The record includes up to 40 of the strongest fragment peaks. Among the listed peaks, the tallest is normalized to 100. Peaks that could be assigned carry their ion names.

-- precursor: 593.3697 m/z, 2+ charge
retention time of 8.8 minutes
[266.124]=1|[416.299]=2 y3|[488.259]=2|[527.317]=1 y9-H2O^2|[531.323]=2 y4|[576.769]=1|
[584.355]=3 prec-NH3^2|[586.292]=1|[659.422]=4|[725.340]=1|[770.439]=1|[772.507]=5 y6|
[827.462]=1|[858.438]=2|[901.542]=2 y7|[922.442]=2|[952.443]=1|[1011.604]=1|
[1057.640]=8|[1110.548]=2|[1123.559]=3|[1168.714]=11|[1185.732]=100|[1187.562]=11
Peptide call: LGLEKLDLKR with an M+1 precursor
Chance of being right: 30%
Other contenders: [+57.0215]-VTVKIGDLKR (confidence 25%); VTVK[+57.0215]IGDLKR (confidence 10%); VLVGGTKTGVVR (confidence 5%); other (confidence 30%)
Observed mass: 1184.725 Da (M+1 peak)

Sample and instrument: Sample organism: Homo sapiens. Peptides were produced with trypsin as the protease. The measurements were made on maXis.